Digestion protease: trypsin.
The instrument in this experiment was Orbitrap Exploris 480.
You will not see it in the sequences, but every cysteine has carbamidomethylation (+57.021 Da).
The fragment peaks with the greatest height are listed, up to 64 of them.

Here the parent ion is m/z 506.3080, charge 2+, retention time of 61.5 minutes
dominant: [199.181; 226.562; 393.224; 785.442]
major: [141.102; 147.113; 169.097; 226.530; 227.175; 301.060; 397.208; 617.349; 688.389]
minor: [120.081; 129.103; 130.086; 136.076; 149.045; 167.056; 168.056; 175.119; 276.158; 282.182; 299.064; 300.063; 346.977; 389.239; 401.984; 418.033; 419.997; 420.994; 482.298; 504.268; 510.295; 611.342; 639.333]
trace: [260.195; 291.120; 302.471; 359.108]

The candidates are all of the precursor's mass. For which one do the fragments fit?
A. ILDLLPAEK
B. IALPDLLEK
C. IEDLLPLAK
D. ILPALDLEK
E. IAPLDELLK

Candidate D.

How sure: confident
Peak annotations:
* 129.10 = y1-18
* 130.09 = y1-17
* 141.10 = int PA-28
* 147.11 = y1
* 169.10 = int PA
* 199.18 = a2
* 227.18 = b2
* 276.16 = y2
* 282.18 = int LPA
* 389.24 = y3
* 393.22 = y7^2
* 397.21 = int PALD
* 504.27 = y4
* 510.30 = int PALDL
* 617.35 = y5
* 639.33 = int PALDLE
* 688.39 = y6
* 785.44 = y7